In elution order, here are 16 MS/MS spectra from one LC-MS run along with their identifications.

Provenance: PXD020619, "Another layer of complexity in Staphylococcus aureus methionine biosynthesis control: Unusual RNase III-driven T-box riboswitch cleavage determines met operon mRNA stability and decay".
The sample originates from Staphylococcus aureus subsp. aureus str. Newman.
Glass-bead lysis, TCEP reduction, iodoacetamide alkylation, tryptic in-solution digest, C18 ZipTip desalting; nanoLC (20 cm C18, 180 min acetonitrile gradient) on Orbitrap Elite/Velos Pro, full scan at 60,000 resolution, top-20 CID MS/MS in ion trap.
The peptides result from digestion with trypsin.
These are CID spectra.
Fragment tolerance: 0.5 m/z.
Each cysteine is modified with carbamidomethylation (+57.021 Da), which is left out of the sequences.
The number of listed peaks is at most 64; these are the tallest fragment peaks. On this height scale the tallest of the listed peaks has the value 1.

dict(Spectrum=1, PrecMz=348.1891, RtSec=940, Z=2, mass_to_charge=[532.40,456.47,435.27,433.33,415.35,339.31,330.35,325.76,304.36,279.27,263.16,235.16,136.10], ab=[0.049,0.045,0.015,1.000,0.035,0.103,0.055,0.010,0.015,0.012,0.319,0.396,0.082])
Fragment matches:
  433.33 y5
  532.40 y6
  263.16 b2
  415.35 y5-H2O
  235.16 a2
  339.31 precursor-H2O^2
Likeliest peptide: YVGTAGK
Confidence: 0.90
Elemental formula: C31H50N8O10
Calculated mass: 694.3650 Da
Bond coverage: 2 of 6

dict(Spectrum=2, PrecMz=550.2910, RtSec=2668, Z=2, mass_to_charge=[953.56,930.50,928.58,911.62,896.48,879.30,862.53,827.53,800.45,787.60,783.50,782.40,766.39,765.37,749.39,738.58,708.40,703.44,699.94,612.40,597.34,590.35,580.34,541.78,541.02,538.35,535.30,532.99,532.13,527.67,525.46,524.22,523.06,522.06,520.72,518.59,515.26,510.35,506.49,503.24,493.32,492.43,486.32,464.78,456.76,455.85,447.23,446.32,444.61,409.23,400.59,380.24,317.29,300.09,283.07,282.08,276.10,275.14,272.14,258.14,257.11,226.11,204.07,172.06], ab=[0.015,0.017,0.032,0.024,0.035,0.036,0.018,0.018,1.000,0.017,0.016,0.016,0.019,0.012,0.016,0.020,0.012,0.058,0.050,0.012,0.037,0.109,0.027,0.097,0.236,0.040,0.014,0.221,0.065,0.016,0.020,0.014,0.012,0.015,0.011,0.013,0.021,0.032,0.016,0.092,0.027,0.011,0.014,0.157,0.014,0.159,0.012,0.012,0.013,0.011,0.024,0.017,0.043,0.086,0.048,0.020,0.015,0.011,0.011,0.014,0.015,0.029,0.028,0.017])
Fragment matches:
  204.07 y2
  317.29 y3
  503.24 y5
  590.35 y6
  703.44 y7
  800.45 y8
  928.58 y9
  464.78 y9^2
  300.09 b3
  510.35 b5
  597.34 b6
  896.48 b9
  911.62 y9-NH3
  455.85 y9-H2O^2
  283.07 b3-NH3
  493.32 b5-NH3
  580.34 b6-NH3
  541.02 precursor-H2O^2
Likeliest peptide: GNQPLSGELGK
Confidence: 0.99
Elemental formula: C46H78N14O17
Calculated mass: 1098.5669 Da
Bond coverage: 7 of 10

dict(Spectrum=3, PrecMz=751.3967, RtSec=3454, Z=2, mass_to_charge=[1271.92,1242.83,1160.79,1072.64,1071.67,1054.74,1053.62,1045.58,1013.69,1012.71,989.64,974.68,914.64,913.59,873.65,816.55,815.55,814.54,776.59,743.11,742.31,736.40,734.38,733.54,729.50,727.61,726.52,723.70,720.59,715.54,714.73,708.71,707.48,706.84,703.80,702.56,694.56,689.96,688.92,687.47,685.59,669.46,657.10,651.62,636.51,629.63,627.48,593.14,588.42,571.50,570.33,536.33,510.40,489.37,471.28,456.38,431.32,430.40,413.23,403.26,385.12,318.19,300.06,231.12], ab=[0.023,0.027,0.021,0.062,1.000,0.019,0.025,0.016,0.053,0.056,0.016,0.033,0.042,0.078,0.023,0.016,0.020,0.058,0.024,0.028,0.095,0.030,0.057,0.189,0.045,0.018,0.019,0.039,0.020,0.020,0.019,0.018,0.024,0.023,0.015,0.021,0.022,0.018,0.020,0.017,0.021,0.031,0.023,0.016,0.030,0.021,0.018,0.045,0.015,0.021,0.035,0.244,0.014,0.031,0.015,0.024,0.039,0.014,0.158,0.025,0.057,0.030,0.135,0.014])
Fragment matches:
  489.37 y4
  702.56 y6
  873.65 y8
  974.68 y9
  1071.67 y10
  536.33 y10^2
  1271.92 y12
  636.51 y12^2
  318.19 b3
  431.32 b4
  1242.83 b12
  1053.62 y10-H2O
  300.06 b3-H2O
  413.23 b4-H2O
  510.40 b5-H2O
  403.26 a4
  742.31 precursor-H2O^2
  1072.64 y10 isotope
Likeliest peptide: TESIPTGNNVTQLK
Confidence: 0.99
Elemental formula: C63H108N18O24
Calculated mass: 1500.7784 Da
Bond coverage: 8 of 13

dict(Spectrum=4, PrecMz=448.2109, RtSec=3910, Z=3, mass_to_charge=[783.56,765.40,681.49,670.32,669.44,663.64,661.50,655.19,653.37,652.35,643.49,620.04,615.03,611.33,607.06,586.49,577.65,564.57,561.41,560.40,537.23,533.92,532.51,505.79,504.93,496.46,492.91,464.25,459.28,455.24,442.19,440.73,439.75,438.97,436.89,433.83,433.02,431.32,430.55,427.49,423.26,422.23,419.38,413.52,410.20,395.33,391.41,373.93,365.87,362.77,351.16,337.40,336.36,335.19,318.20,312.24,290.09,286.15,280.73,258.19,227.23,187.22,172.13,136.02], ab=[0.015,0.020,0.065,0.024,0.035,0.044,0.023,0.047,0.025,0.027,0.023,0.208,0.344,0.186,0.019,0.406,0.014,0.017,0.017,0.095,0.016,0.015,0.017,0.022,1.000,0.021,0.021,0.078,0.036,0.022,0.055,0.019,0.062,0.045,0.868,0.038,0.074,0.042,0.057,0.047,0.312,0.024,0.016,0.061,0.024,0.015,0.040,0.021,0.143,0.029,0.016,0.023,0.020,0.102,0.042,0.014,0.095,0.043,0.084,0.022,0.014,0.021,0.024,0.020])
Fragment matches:
  459.28 y3
  560.40 y4
  280.73 y4^2
  365.87 y6^2
  423.26 y7^2
  504.93 y8^2
  586.49 y9^2
  615.03 y10^2
  172.13 b2
  335.19 b3
  561.41 y4 isotope
Likeliest peptide: NGYYDGITFHR
Confidence: 0.99
Elemental formula: C61H83N17O18
Calculated mass: 1341.6102 Da
Bond coverage: 7 of 10

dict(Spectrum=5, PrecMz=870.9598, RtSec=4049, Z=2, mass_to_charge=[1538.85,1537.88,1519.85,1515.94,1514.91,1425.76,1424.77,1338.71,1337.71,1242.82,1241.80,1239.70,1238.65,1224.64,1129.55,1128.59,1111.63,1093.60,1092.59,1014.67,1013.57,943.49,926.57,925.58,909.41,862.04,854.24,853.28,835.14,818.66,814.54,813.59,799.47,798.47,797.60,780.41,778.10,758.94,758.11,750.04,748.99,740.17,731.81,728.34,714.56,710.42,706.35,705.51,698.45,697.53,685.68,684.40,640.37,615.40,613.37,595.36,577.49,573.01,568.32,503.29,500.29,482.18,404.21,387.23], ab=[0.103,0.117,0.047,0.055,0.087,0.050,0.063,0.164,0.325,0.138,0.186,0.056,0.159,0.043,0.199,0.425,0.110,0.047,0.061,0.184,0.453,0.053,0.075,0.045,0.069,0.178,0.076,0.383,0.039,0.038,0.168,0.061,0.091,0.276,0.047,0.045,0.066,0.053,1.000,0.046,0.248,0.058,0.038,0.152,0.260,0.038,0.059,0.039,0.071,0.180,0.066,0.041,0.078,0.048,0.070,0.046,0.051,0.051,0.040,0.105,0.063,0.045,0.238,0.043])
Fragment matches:
  404.21 y4
  503.29 y5
  640.37 y6
  697.53 y7
  798.47 y8
  1013.57 y10
  1128.59 y11
  1241.80 y12
  714.56 y14^2
  1514.91 y15
  758.11 y15^2
  814.54 y16^2
  500.29 b5
  613.37 b6
  728.34 b7
  943.49 b9
  1238.65 b12
  1337.71 b13
  1424.77 b14
  1537.88 b15
  387.23 y4-NH3
  780.41 y8-H2O
  1111.63 y11-NH3
  1224.64 y12-NH3
  748.99 y15-H2O^2
  482.18 b5-H2O
  595.36 b6-H2O
  710.42 b7-H2O
  925.58 b9-H2O
  1519.85 b15-H2O
  862.04 precursor-H2O^2
  698.45 y7 isotope
  799.47 y8 isotope
  1014.67 y10 isotope
  1129.55 y11 isotope
  1239.70 b12 isotope
  1242.82 y12 isotope
  1338.71 b13 isotope
  1425.76 b14 isotope
  1515.94 y15 isotope
  1538.85 b15 isotope
Likeliest peptide: ILSGELDSQTGHVSLGK
Confidence: 0.99
Elemental formula: C74H125N21O27
Calculated mass: 1739.9054 Da
Bond coverage: 13 of 16

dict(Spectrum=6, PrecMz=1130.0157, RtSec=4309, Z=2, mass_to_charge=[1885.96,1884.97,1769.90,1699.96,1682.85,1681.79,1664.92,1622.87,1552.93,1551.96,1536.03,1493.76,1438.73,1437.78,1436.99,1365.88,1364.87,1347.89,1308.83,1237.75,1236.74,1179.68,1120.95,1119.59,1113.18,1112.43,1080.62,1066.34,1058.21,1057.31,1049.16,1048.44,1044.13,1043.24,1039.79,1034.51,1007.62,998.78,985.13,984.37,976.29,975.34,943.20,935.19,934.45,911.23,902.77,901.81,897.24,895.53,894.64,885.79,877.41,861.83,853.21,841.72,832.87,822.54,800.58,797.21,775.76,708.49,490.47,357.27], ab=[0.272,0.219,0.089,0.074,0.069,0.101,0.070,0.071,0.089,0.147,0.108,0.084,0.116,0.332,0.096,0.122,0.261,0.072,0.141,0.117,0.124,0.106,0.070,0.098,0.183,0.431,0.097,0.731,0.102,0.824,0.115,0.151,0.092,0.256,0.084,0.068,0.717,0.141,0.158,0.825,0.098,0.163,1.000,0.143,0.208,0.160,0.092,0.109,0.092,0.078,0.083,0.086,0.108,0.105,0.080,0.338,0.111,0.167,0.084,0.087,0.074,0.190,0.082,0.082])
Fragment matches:
  490.47 y4
  708.49 y6
  822.54 y7
  1080.62 y9
  1236.74 y10
  1364.87 y11
  1493.76 y12
  841.72 y14^2
  984.37 y17^2
  895.53 b8
  1179.68 b10
  1308.83 b11
  1437.78 b12
  1551.96 b13
  1769.90 b15
  1884.97 b16
  943.20 b16^2
  1007.62 b17^2
  1057.31 b18^2
  357.27 y3-H2O
  1347.89 y11-NH3
  1664.92 y14-NH3
  897.24 y15-H2O^2
  1039.79 y18-H2O^2
  877.41 b8-H2O
  1681.79 y14 or b14-NH3
  1120.95 precursor-H2O^2
  1237.75 y10 isotope
  1365.88 y11 isotope
  1438.73 b12 isotope
  1552.93 b13 isotope
  1885.96 b16 isotope
Likeliest peptide: YEVGEGMEKREENFADEVK
Confidence: 0.99
Elemental formula: C96H147N25O36S
Calculated mass: 2258.0161 Da
Bond coverage: 13 of 18

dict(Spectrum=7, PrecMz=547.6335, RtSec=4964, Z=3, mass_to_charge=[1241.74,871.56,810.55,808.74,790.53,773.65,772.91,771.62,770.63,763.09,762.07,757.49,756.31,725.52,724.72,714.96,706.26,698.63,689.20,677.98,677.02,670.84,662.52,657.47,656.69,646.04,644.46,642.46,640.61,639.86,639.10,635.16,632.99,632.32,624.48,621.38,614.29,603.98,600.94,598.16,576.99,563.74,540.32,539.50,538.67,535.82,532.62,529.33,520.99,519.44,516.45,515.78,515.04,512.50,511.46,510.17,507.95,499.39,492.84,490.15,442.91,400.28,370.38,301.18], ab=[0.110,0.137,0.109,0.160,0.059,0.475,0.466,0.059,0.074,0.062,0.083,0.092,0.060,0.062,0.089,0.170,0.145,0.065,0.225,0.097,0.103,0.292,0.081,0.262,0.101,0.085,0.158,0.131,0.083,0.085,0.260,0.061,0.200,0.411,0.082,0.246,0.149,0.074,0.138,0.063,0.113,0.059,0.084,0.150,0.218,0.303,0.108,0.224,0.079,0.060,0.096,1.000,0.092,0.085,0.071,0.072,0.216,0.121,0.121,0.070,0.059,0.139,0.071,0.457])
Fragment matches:
  301.18 y3
  400.28 y4
  529.33 y5
  770.63 y7
  442.91 y8^2
  499.39 y9^2
  563.74 y11^2
  614.29 y12^2
  714.96 y14^2
  516.45 b5
  644.46 b7
  757.49 b8
  871.56 b9
  492.84 b10^2
  1241.74 b12
  621.38 b12^2
  670.84 b13^2
  511.46 y5-H2O
  370.38 b8-H2O^2
  657.47 y6 or y13^2
Likeliest peptide: VIDSTGALNLQEVPGK
Confidence: 0.99
Elemental formula: C71H121N19O25
Calculated mass: 1639.8781 Da
Bond coverage: 10 of 15

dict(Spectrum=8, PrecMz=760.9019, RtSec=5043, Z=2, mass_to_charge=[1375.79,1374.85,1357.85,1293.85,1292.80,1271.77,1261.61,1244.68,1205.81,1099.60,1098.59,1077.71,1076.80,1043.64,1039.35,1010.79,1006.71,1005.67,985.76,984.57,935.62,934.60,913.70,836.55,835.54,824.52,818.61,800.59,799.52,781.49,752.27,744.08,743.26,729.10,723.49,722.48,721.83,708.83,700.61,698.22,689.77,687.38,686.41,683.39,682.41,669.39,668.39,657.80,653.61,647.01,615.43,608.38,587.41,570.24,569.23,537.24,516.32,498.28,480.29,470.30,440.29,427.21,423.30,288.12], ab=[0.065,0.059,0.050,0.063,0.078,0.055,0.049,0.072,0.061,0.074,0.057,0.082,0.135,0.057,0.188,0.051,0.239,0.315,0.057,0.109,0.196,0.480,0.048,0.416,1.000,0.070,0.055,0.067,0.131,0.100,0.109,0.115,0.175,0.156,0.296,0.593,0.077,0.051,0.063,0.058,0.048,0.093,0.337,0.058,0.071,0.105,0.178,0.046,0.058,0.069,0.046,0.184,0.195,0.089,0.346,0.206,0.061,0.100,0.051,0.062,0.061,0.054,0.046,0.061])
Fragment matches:
  423.30 y3
  537.24 y4
  608.38 y5
  722.48 y6
  835.54 y7
  934.60 y8
  1005.67 y9
  1076.80 y10
  1205.81 y11
  1292.80 y12
  647.01 y12^2
  516.32 b5
  587.41 b6
  686.41 b7
  799.52 b8
  984.57 b10
  1098.59 b11
  1261.61 b12
  427.21 b4-H2O
  498.28 b5-H2O
  569.23 b6-H2O
  668.39 b7-H2O
  781.49 b8-H2O
  1244.68 b12-NH3
  1357.85 b13-NH3
  288.12 a3
  752.27 precursor-H2O^2
  570.24 b6-H2O isotope
  687.38 b7 isotope
  723.49 y6 isotope
  800.59 b8 isotope
  836.55 y7 isotope
  935.62 y8 isotope
  985.76 b10 isotope
  1006.71 y9 isotope
  1077.71 y10 isotope
  1293.85 y12 isotope
Likeliest peptide: EVSEAAVLNANYIK
Confidence: 0.99
Elemental formula: C67H109N17O23
Calculated mass: 1519.7882 Da
Bond coverage: 11 of 13

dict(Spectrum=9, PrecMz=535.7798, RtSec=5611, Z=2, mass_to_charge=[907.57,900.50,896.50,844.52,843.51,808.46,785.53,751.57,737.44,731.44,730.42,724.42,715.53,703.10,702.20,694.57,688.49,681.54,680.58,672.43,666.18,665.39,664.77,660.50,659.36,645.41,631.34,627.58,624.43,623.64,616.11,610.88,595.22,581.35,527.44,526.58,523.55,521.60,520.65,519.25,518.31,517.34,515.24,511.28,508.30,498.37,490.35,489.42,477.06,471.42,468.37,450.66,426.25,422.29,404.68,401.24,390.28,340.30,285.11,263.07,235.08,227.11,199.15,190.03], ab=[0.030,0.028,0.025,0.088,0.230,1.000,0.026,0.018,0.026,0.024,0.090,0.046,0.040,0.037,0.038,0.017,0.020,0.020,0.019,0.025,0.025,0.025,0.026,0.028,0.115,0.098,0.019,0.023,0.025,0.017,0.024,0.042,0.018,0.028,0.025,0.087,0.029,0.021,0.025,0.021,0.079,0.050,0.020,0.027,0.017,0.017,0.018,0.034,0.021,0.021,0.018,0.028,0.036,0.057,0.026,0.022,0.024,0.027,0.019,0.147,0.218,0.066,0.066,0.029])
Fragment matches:
  401.24 y3
  645.41 y5
  808.46 y6
  907.57 y7
  263.07 b2
  426.25 b3
  896.50 b7
  235.08 a2
  526.58 precursor-H2O^2
Likeliest peptide: YVYDELLR
Confidence: 0.98
Elemental formula: C50H75N11O15
Calculated mass: 1069.5444 Da
Bond coverage: 5 of 7

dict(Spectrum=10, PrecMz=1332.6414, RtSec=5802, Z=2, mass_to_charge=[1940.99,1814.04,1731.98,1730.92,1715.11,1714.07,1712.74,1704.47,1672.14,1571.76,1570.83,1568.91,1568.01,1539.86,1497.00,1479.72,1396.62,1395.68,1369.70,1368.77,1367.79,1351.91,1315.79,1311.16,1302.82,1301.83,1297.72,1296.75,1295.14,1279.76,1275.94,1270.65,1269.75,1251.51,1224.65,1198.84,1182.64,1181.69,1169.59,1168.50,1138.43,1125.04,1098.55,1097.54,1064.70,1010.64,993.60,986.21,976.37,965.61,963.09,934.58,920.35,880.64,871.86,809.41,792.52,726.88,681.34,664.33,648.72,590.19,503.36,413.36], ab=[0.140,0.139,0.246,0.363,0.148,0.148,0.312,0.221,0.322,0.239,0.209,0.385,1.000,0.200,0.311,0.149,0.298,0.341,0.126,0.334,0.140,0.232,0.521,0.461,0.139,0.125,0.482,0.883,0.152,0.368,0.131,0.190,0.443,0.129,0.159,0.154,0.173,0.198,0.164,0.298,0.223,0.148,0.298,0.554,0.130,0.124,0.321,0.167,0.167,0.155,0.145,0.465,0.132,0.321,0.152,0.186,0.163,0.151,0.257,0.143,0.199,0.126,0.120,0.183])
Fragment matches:
  590.19 y6
  934.58 y9
  1097.54 y10
  1168.50 y11
  1269.75 y12
  1368.77 y13
  1570.83 y15
  1672.14 y16
  1275.94 y24^2
  681.34 b6
  809.41 b7
  880.64 b8
  993.60 b9
  1181.69 b11
  1296.75 b12
  1395.68 b13
  1497.00 b14
  1568.01 b15
  1730.92 b16
  664.33 b6-NH3
  792.52 b7-NH3
  1279.76 b12-NH3
  1479.72 b14-NH3
  1714.07 b16-NH3
  1814.04 b17-H2O
  965.61 a9
  1098.55 y10 isotope
  1169.59 y11 isotope
  1182.64 b11 isotope
  1270.65 y12 isotope
  1297.72 b12 isotope
  1369.70 y13 isotope
  1396.62 b13 isotope
  1568.91 b15 isotope
  1571.76 y15 isotope
  1715.11 b16-NH3 isotope
  1731.98 b16 isotope
Likeliest peptide: NARPEIQALTSDVTAYTNEEDGAAK
Confidence: 0.99
Elemental formula: C111H178N32O44
Calculated mass: 2663.2675 Da
Bond coverage: 13 of 24

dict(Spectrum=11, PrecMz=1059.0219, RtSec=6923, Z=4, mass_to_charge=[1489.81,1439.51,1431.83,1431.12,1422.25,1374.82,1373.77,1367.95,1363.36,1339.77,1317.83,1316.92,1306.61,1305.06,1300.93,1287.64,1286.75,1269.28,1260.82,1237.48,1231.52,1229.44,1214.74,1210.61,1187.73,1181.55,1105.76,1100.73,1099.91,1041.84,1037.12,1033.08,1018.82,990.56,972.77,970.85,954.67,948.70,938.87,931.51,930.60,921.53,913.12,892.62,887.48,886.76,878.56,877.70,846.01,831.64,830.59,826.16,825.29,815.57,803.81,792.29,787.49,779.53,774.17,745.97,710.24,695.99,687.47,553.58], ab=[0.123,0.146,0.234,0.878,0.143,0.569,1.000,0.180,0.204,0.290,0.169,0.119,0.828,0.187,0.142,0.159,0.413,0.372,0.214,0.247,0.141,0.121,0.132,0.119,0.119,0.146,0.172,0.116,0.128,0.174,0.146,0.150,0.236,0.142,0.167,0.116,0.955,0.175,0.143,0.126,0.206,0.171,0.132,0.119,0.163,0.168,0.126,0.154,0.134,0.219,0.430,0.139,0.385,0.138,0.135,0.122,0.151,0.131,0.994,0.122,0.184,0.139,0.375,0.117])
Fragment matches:
  877.70 y8
  948.70 y9
  1373.77 y13
  687.47 y13^2
  1099.91 y21^2
  990.56 b9
  1237.48 b22^2
  825.29 b22^3
  1431.12 b26^2
  1306.61 b36^3
  930.60 y9-H2O or b25^3
  1374.82 y13 isotope
Likeliest peptide: HPDADKLNVCQVDIGEDEPVQIVCGAPNVDAGQYVIVAK
Confidence: 0.90
Elemental formula: C182H290N50O62S2
Calculated mass: 4232.0518 Da
Bond coverage: 7 of 38

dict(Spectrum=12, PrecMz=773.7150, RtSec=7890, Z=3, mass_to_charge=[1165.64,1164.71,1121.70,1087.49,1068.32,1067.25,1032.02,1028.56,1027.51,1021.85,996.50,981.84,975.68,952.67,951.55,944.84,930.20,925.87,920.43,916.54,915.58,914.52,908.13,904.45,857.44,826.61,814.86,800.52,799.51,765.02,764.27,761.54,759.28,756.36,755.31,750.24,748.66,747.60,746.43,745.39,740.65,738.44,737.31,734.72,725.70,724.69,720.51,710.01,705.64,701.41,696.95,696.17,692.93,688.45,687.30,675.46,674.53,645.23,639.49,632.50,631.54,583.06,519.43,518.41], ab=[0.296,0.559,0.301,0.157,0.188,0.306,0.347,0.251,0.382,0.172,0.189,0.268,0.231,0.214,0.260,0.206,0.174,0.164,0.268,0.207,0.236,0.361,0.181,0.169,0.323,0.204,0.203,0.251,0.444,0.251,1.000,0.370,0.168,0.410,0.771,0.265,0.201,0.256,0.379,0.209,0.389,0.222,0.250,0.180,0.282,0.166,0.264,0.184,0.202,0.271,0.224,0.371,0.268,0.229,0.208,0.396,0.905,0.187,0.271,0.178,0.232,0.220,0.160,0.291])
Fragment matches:
  674.53 y5
  1087.49 y9
  764.27 y14^2
  675.46 y5 isotope
Likeliest peptide: NGMIQFTNLGGVANDIWQGQR
Confidence: 0.90
Elemental formula: C100H155N31O31S
Calculated mass: 2318.1226 Da
Bond coverage: 3 of 20

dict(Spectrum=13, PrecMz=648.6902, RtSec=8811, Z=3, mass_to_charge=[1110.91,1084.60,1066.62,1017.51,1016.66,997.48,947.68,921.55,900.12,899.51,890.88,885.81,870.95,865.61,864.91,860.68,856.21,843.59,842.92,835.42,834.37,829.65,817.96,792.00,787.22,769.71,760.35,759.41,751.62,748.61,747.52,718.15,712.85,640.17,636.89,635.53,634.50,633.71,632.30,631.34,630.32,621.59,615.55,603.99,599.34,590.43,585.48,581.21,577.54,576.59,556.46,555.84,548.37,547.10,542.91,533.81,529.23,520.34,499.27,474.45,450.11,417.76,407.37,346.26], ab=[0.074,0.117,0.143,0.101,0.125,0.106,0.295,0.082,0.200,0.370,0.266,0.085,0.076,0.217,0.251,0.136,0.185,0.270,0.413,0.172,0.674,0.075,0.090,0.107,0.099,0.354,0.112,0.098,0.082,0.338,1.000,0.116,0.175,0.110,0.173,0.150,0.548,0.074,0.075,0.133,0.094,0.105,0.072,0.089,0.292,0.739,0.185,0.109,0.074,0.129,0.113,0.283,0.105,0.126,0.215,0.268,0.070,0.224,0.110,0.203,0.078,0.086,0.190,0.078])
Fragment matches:
  407.37 y3
  520.34 y4
  634.50 y5
  747.52 y6
  860.68 y7
  947.68 y8
  474.45 y8^2
  1110.91 y9
  555.84 y9^2
  834.37 b7
  417.76 b7^2
  997.48 b8
  499.27 b8^2
  1084.60 b9
  542.91 b9^2
  599.34 b10^2
  712.85 b12^2
  769.71 b13^2
  842.92 b14^2
  899.51 b15^2
  346.26 b3-NH3
  533.81 b9-H2O^2
  590.43 b10-H2O^2
  635.53 y5 isotope
  748.61 y6 isotope
  835.42 b7 isotope
Likeliest peptide: SQFKDEVYSLLNIFLK
Confidence: 0.99
Elemental formula: C92H142N20O26
Calculated mass: 1943.0404 Da
Bond coverage: 9 of 15

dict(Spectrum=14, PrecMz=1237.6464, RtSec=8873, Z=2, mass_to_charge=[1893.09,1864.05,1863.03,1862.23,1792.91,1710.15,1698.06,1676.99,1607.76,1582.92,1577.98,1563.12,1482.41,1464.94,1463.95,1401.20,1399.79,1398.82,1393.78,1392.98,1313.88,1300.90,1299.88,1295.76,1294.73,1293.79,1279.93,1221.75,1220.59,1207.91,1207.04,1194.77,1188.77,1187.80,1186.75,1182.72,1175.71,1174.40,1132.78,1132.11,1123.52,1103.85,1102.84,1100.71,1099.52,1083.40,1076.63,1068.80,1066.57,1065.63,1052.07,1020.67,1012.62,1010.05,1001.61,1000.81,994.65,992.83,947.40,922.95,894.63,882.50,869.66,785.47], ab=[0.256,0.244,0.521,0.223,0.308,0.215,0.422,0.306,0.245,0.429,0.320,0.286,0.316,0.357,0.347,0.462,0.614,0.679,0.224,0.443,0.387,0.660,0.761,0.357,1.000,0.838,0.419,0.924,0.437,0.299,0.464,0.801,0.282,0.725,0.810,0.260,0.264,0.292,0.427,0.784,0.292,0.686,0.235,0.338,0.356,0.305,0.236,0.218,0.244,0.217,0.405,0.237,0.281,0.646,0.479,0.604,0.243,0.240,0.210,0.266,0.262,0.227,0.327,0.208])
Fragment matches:
  1000.81 y8
  1099.52 y9
  1186.75 y10
  1299.88 y11
  1398.82 y12
  1862.23 y16
  1076.63 b10
  1175.71 b11
  1187.80 y10 isotope
  1300.90 y11 isotope
  1399.79 y12 isotope
Likeliest peptide: VIGPFVADNYVLSVDTFETLFK
Confidence: 0.90
Elemental formula: C118H176N24O34
Calculated mass: 2473.2781 Da
Bond coverage: 6 of 21

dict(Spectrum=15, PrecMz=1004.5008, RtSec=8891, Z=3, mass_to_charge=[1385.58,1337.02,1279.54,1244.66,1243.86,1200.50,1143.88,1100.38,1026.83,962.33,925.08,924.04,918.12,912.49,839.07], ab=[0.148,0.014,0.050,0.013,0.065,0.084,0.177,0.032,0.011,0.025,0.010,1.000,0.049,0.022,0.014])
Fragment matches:
  912.49 y16^2
  962.33 y17^2
  1100.38 y19^2
  1143.88 y20^2
  1200.50 y21^2
  1243.86 y22^2
  1279.54 y23^2
  1385.58 y25^2
  924.04 y25^3
Likeliest peptide: EIPDASISFEVFADDLETMEKEAAILK
Confidence: 0.90
Elemental formula: C134H211N29O47S
Calculated mass: 3010.4733 Da
Bond coverage: 8 of 26

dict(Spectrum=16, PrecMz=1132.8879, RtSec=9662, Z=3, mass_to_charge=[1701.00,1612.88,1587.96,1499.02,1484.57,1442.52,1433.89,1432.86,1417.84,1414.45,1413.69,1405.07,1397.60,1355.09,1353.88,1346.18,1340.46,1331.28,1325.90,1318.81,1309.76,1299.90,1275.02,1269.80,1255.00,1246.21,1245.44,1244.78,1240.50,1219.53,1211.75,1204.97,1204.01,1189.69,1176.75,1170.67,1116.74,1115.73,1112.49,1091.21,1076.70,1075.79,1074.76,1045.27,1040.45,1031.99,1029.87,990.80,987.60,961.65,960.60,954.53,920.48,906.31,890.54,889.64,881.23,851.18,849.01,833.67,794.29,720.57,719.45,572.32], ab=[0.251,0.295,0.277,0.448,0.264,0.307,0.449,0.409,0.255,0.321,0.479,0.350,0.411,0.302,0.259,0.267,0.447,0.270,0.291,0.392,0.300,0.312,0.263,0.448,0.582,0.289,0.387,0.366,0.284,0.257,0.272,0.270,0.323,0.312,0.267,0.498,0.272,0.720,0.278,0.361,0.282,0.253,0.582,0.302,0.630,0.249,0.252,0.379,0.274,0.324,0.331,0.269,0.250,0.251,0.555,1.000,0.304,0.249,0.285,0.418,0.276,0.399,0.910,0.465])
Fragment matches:
  572.32 y5
  719.45 y6
  889.64 y8
  960.60 y9
  1074.76 y10
  1432.86 y13
  849.01 y15^2
  1318.81 b12
  1587.96 b15
  794.29 b15^2
  1701.00 b16
  851.18 b16^2
  1219.53 b22^2
  1255.00 b23^2
  1040.45 y19^2 or b19^2
  720.57 y6 isotope
  890.54 y8 isotope
  1075.79 y10 isotope
  1433.89 y13 isotope
Likeliest peptide: FHTDVMGDVTTNIGVITYDNENAGLFGINLR
Confidence: 0.90
Elemental formula: C149H230N40O49S
Calculated mass: 3395.6456 Da
Bond coverage: 9 of 30